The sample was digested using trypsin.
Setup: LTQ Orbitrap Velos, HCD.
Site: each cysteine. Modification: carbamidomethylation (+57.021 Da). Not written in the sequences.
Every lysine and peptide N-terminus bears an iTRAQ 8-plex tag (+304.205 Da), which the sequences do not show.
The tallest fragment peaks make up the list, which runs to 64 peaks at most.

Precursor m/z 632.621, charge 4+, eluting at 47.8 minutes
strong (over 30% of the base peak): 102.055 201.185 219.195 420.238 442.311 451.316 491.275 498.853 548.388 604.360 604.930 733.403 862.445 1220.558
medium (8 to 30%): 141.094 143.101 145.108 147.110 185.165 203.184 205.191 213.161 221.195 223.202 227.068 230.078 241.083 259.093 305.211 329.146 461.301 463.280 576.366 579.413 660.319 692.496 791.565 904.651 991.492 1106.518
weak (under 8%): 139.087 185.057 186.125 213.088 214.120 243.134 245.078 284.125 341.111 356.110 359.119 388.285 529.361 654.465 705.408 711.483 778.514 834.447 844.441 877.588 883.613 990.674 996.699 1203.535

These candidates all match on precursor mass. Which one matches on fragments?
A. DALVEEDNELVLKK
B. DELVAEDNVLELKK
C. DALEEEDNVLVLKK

Choice C, DALEEEDNVLVLKK. The counts of b and y ions that match are 10 for A, 6 for B and 17 for C.

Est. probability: 99%
Peak assignments: b_2 491.275, b_3 604.360, b_4 733.403, b_1 420.238, y_5^2 604.930, y_3^2 498.853, y_1 451.316, y_4^2 548.388, b_5 862.445, y_2^2 442.311, immonium E 102.055, b_8 1220.558, b_7 1106.518, int(EE-H2O) 241.083, int(EE) 259.093, a_3 576.366, b_6 991.492, intact tag 305.211, int(VL-CO) 185.165, int(DN) 230.078, a_2 463.280, int(VL) 213.161, int(ED-H2O) 227.068, int(DNV) 329.146, a_4 705.408, y_3 996.699, int(EDN-H2O) 341.111, y_6^2 654.465, int(EDN) 359.119, y_7^2 711.483, y_2 883.613, int(ED) 245.078, int(NV-CO) 186.125, b_8-NH3 1203.535, a_5 834.447, int(LE) 243.134, int(NV) 214.120, b_5-H2O 844.441